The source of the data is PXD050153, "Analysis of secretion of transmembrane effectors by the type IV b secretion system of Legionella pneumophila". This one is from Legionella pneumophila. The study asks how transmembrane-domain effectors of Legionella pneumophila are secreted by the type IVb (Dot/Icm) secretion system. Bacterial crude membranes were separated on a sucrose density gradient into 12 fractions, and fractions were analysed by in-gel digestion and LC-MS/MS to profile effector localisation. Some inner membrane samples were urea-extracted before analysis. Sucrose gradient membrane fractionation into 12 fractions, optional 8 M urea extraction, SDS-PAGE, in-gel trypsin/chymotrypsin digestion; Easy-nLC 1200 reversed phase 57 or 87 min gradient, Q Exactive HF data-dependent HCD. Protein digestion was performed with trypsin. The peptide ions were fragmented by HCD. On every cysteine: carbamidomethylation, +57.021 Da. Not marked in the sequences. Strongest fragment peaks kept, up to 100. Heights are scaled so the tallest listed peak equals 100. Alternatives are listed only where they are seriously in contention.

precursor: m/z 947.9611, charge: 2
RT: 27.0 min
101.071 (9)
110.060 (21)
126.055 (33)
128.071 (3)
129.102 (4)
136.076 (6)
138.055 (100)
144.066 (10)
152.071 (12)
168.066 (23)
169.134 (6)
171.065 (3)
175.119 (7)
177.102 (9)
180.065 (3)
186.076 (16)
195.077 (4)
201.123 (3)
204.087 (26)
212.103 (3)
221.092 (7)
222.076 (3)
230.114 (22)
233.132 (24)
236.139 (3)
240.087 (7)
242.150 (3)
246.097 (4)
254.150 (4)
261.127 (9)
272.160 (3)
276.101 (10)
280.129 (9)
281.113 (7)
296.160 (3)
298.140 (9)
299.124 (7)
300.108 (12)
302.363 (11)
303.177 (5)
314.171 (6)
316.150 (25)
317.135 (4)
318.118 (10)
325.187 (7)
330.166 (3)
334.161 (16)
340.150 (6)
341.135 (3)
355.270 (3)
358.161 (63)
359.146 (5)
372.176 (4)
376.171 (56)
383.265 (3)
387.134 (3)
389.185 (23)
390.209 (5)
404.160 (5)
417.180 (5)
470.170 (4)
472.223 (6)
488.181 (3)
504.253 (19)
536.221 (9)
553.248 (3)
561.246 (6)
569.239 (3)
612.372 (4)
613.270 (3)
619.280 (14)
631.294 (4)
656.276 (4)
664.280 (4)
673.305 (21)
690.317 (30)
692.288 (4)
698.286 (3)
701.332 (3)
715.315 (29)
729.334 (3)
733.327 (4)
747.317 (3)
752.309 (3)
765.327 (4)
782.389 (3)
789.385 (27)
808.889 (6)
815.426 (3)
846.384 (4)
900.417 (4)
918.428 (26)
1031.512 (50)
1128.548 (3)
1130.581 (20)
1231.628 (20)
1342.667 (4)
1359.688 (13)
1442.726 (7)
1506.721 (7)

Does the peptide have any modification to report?
Yes, this peptide has oxidation on M1 and oxidation on M4.

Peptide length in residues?
Length: 17 residues.

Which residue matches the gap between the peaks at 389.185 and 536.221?
The observed gap, 147.036, agrees with the residue mass of methionine (M) with oxidation, 147.035.

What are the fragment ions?
| m/z | ion |
|---|---|
| 175.119 | y1 +R |
| 303.177 | y3 +GA |
| 390.209 | y4 +S |
| 504.253 | y5 +N |
| 619.280 | y6 +D |
| 690.317 | y7 +A |
| 789.385 | y8 +V |
| 918.428 | y9 +E |
| 1031.512 | y10 +L |
| 1130.581 | y11 +V |
| 1231.628 | y12 +T |
| 1359.688 | y13 +Q |
| 1506.721 | y14 +M[+15.9949] |
| 261.127 | b2 +M[+15.9949]I |
| 389.185 | b3 +Q |
| 536.221 | b4 +M[+15.9949] |
| 664.280 | b5 +Q |
| 765.327 | b6 +T |
| 900.417 | y9-H2O |
| 1342.667 | y13-NH3 |
| 1442.726 | y14-CH4SO |
| 808.889 | y15-H2O 2+ |
| 325.187 | b3-CH4SO |
| 472.223 | b4-CH4SO |
| 701.332 | b6-CH4SO |
| 747.317 | b6-H2O |
| 846.384 | b7-H2O |
| 233.132 | a2 |
| 404.160 | int(QM[+15.9949]Q) |
| 101.071 | imm(Q) |

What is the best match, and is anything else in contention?
M[+15.9949]IQM[+15.9949]QTVLEVADNSGAR [probable, 90%]